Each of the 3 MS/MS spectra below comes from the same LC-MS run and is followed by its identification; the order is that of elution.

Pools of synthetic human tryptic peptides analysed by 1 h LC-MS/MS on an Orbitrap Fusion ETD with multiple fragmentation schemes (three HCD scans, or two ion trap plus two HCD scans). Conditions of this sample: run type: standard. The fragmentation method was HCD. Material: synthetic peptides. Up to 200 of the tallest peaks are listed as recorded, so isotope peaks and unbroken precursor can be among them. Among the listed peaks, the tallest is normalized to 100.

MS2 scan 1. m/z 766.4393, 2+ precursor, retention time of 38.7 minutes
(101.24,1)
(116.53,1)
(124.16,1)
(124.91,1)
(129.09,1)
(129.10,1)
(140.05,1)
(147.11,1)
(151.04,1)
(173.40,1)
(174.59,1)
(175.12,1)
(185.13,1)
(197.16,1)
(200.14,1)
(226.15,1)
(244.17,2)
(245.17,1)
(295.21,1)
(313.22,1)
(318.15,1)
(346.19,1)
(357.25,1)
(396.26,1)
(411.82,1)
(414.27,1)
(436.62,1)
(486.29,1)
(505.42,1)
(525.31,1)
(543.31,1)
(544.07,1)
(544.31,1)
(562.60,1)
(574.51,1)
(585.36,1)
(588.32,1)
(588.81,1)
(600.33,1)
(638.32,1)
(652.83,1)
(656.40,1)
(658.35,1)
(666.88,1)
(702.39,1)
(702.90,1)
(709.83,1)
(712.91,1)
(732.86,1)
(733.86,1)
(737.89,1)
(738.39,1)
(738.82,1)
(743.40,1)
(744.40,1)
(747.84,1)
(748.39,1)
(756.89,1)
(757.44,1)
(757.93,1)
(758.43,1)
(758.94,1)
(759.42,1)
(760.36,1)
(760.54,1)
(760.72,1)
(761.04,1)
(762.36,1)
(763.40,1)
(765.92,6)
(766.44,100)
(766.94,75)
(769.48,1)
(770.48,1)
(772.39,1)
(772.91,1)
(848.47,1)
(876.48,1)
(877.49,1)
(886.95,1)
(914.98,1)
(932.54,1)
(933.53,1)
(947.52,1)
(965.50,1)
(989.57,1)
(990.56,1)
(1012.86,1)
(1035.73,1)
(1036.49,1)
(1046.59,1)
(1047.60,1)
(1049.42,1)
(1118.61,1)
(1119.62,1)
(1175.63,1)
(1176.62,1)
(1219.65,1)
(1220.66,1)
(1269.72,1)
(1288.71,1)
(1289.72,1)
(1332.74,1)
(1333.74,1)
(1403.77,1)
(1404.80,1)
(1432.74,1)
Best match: KAITEGYIAVELPK, very strong, 99%
Fragment ions:
y1-H2O 129.10
y1 147.11
AI internal 185.13
b2 200.14
y2-H2O 226.15
y2 244.17
y2 isotope 245.17
b3-H2O 295.21
b3 313.22
y3 357.25
b4-H2O 396.26
b4 414.27
y4 486.29
b5 543.31
b5 isotope 544.31
y5 585.36
b11²⁺ 588.32
b6 600.33
y6 656.40
y12-NH3²⁺ 658.35
y12²⁺ 666.88
y13²⁺ 702.39
y13²⁺ isotope 702.90
precursor-H2O²⁺ 757.44
precursor-NH3²⁺ 757.93
precursor-NH3²⁺ isotope 758.43
precursor-NH3²⁺ 2nd isotope 758.94
b7 763.40
precursor²⁺ 766.44
precursor²⁺ isotope 766.94
y7 769.48
b8 876.48
b8 isotope 877.49
y8 932.54
b9 947.52
y9 989.57
y9 isotope 990.56
b10 1046.59
b10 isotope 1047.60
y10 1118.61
y10 isotope 1119.62
b11 1175.63
y11 1219.65
y11 isotope 1220.66
b12 1288.71
b12 isotope 1289.72
y12 1332.74
y12 isotope 1333.74
y13 1403.77

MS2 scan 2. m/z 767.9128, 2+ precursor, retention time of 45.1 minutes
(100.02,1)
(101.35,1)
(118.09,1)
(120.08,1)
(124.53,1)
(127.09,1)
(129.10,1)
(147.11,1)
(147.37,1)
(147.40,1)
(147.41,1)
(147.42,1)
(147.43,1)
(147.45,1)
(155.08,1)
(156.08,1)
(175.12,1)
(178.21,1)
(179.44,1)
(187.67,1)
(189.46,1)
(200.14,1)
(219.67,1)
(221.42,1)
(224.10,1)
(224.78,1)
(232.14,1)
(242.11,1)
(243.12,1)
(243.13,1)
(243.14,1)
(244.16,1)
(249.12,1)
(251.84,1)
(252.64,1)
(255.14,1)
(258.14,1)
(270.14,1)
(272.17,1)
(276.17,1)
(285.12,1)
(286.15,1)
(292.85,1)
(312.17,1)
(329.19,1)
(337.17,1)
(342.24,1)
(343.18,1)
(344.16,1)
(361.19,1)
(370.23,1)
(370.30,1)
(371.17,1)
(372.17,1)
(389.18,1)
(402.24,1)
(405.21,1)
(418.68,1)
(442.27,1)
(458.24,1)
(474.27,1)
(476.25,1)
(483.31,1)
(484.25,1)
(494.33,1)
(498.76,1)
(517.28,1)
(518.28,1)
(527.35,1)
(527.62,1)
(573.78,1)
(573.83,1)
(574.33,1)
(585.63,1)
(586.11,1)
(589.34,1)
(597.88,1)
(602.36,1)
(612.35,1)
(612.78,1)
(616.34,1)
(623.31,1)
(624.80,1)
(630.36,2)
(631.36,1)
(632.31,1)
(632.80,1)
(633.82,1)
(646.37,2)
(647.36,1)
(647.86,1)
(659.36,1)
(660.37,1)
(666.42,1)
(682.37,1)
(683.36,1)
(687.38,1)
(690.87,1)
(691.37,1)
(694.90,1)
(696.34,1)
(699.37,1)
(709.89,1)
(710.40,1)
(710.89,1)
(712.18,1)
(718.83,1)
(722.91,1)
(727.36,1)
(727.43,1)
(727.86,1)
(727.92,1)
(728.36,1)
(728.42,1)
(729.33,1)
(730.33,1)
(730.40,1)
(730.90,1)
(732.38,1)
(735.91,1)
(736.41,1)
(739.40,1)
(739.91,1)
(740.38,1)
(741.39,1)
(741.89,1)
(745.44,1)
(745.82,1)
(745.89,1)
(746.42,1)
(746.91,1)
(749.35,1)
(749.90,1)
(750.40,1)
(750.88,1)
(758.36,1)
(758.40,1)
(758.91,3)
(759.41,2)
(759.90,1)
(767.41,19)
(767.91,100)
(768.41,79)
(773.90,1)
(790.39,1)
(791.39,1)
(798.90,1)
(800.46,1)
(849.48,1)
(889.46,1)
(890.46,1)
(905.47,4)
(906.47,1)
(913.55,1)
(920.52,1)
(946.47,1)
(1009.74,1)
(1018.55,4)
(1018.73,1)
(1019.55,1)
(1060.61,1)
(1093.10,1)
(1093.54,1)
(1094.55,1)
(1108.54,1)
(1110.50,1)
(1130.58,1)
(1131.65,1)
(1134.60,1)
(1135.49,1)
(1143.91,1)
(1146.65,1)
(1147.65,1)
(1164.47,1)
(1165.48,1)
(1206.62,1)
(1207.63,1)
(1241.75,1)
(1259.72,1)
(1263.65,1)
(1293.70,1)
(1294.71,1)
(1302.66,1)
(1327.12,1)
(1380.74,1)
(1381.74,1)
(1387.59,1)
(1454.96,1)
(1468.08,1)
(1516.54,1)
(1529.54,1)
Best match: GPSFKIC[Carbamidomethyl]VGFLGPR, very strong, 99%
Fragment ions:
F immonium 120.08
a2 127.09
b2 155.08
y1 175.12
b3-H2O 224.10
b3 242.11
b3 isotope 243.12
y2-NH3 255.14
y2 272.17
FK internal 276.17
y3-NH3 312.17
y3 329.19
a4 361.19
b4-H2O 371.17
b4-H2O isotope 372.17
b4 389.18
y4 442.27
b5 517.28
b5 isotope 518.28
y10²⁺ 573.83
y10²⁺ isotope 574.33
y5 589.34
a6 602.36
b6-H2O 612.35
b12-H2O²⁺ 623.31
b6 630.36
b6 isotope 631.36
y6 646.37
y11²⁺ 647.36
y11²⁺ isotope 647.86
y12-NH3²⁺ 682.37
y12²⁺ 690.87
y12²⁺ isotope 691.37
y13-H2O²⁺ 730.40
y13-H2O²⁺ isotope 730.90
y13²⁺ 739.40
y13²⁺ isotope 739.91
y7 745.44
precursor-H2O²⁺ 758.91
precursor-H2O²⁺ isotope 759.41
precursor²⁺ 767.91
precursor²⁺ isotope 768.41
b7 790.39
b7 isotope 791.39
b8 889.46
b8 isotope 890.46
y8 905.47
y8 isotope 906.47
b9 946.47
y9 1018.55
y9 isotope 1019.55
b10 1093.54
b10 isotope 1094.55
y10 1146.65
y10 isotope 1147.65
b11 1206.62
b11 isotope 1207.63
b12 1263.65
y11 1293.70
y12 1380.74
y12 isotope 1381.74
Apparently also in the isolation window: FEKAFLLAVDVGAR/2 at m/z 768.43, with y4 402.24, b3 405.21, b4 476.25, y6 616.34, y7 687.38, y8 800.46, b7 849.48, y9 913.55, b8 920.52, y10 1060.61, y11 1131.65

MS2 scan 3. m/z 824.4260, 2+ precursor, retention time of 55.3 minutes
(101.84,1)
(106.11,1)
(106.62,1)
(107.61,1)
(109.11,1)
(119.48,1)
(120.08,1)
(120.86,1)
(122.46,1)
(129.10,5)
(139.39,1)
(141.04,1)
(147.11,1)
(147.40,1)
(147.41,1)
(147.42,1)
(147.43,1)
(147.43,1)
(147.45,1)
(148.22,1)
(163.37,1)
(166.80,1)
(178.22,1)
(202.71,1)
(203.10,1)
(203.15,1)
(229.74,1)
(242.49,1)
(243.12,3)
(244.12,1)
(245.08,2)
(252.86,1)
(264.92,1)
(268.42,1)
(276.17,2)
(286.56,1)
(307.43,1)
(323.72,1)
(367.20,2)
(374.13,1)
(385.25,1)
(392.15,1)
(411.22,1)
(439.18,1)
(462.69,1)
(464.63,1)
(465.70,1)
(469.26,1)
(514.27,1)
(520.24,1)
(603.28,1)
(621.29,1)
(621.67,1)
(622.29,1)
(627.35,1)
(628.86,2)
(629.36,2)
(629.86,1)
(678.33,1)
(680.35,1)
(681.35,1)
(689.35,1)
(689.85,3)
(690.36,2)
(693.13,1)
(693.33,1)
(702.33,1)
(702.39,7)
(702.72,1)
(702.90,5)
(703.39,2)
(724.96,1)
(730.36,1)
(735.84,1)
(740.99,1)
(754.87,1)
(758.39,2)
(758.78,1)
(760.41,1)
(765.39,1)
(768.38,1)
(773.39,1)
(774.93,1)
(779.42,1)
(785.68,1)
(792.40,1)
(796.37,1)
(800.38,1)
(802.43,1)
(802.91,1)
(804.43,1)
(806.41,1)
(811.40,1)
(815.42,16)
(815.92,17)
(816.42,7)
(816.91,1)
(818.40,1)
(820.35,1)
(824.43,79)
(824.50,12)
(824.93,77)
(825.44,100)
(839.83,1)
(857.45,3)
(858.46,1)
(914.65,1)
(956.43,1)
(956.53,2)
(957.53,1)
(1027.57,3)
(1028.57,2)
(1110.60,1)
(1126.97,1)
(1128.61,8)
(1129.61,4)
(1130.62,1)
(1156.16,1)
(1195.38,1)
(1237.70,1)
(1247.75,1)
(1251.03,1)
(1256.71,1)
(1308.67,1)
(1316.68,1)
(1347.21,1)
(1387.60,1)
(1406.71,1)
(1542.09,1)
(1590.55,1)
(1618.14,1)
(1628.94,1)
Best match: EDFKTAVVMLFGYK, very strong, 99%
Fragment ions:
F immonium 120.08
y1-H2O 129.10
y1 147.11
b2 245.08
FK internal 276.17
y3 367.20
b3-H2O 374.13
b3 392.15
y4 514.27
b4 520.24
b5-H2O 603.28
b5 621.29
b5 isotope 622.29
y5 627.35
y11²⁺ 628.86
y11²⁺ isotope 629.36
y11²⁺ 2nd isotope 629.86
y12²⁺ 702.39
y12²⁺ isotope 702.90
y12²⁺ 2nd isotope 703.39
y6 758.39
b7-H2O 773.39
precursor-H2O²⁺ 815.42
precursor-H2O²⁺ isotope 815.92
precursor-H2O²⁺ 2nd isotope 816.42
precursor²⁺ 824.43
precursor²⁺ isotope 824.93
y7 857.45
y7 isotope 858.46
y8 956.53
y8 isotope 957.53
y9 1027.57
y9 isotope 1028.57
y10-H2O 1110.60
y10 1128.61
y10 isotope 1129.61
y10 2nd isotope 1130.62
y11 1256.71